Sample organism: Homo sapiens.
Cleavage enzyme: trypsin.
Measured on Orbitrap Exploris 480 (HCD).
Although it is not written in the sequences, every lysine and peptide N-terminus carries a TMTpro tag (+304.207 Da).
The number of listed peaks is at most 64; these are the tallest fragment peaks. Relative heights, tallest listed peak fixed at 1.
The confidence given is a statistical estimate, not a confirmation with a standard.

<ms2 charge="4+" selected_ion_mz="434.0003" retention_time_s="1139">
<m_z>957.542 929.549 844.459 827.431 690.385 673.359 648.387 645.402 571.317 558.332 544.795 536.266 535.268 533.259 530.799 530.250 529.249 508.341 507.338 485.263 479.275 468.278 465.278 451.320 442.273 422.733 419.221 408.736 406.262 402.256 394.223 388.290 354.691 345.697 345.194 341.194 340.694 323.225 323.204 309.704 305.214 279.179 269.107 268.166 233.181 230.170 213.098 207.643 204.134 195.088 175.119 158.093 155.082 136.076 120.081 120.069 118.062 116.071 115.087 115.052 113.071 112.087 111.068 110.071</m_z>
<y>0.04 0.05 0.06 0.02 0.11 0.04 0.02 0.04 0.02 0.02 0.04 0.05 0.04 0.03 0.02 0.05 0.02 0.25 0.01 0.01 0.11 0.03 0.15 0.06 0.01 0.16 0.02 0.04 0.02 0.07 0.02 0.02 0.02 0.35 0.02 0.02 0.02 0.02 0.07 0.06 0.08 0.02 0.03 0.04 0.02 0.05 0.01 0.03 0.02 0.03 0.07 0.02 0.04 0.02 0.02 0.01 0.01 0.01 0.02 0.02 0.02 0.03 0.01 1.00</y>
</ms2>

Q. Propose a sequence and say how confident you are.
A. RGGDPGLMHGK, secure

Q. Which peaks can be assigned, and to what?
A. 110.071 H immonium, 345.697 b4++, 508.341 y2, 422.733 b6++, 690.385 b4, 479.275 b7++, 305.214 intact tag, 323.204 y3++, 844.459 b6, 451.320 y1, 536.266 internal PGLMH, 929.549 a7, 673.359 b4-NH3, 645.402 y3, 268.166 internal PGL, 155.082 internal PG, 957.542 b7, 544.795 b8++, 195.088 internal HG, 112.087 R-NH3 immonium, 269.107 internal MH, 279.179 b3-H2O++, 827.431 b6-NH3, 394.223 b5++, 558.332 b3-NH3

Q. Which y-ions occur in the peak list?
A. y1, y2 and y3.

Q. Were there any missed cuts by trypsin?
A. The enzyme failed to cut after R1, giving a count of 1.

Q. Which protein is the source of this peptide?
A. Retinol dehydrogenase 14 (RDH14, Q9HBH5), residues 34 to 44.